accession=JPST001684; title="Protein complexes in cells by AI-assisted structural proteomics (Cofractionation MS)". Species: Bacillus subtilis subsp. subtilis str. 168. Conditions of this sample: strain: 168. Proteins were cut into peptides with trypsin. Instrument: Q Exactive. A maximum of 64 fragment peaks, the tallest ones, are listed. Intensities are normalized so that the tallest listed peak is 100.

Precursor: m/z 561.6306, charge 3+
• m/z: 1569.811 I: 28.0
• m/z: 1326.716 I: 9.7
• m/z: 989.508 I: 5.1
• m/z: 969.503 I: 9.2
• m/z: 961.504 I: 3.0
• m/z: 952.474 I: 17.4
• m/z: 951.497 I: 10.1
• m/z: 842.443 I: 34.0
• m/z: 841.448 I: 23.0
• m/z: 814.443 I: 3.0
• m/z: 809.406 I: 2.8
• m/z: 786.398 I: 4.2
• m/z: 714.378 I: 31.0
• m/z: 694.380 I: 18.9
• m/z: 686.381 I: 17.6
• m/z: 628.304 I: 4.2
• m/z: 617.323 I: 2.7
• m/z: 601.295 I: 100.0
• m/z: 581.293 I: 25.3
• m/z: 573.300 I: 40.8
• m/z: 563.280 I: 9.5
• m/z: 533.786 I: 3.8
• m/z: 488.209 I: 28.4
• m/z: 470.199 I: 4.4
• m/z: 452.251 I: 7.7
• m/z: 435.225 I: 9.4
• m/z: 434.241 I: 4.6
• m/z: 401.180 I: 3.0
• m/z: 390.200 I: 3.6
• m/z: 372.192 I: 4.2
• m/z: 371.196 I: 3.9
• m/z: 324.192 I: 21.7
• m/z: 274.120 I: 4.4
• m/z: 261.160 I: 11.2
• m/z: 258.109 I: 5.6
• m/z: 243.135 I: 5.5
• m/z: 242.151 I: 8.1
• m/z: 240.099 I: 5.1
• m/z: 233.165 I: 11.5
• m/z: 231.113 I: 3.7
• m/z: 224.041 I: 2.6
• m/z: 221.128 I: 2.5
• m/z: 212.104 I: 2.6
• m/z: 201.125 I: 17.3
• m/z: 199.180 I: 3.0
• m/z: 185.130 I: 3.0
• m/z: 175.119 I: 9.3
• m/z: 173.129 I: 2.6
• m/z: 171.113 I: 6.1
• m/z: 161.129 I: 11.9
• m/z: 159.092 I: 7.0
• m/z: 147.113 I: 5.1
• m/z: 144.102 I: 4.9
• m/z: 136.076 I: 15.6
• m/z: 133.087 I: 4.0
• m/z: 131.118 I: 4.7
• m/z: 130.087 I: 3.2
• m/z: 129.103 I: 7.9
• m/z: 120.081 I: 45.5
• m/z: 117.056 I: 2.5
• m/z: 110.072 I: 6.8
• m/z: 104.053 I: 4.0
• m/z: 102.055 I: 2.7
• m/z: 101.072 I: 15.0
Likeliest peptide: unassigned